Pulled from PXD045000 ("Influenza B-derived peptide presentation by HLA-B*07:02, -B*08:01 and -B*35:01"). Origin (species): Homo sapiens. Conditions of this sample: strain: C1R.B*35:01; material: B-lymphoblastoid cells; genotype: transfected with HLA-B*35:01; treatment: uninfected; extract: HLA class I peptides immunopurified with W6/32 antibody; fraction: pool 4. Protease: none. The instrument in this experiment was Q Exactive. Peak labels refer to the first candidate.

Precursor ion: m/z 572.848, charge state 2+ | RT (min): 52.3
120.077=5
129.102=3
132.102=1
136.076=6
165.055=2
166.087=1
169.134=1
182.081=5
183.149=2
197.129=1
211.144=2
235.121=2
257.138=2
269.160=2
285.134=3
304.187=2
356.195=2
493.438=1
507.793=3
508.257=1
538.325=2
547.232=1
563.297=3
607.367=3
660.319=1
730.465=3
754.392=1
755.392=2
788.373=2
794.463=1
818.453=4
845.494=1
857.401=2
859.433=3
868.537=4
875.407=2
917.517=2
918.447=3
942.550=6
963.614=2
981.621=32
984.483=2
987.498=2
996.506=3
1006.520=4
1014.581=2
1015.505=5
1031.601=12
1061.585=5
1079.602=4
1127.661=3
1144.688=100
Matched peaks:
  182.081 y1 +Y
  607.367 y4 +RIR
  304.187 y4++
  1031.601 y8
  211.144 b2 +IP
  538.325 b5 +VLD
  963.614 b8 +RIR
  818.453 y6-NH3
  917.517 y7-NH3
  1014.581 y8-NH3
  507.793 y8-NH3++
  183.149 a2
  1144.688 precursor
  136.076 imm(Y)
Peptide candidates:
* IPVLDRIRY	very high
Modified residues: none; Molecular formula: C53H89N15O13; Calculated mass: 1143.6764 Da; Backbone bonds with an ion: 4 of 8; Neutral mass: 1143.681 Da
Another precursor seems to contribute: HFDFIQSHI (2+), giving y1 132.102, y2 269.160, b2 285.134, y3 356.195, b4 547.232, b5 660.319, b6 788.373, y7 859.433, b7 875.407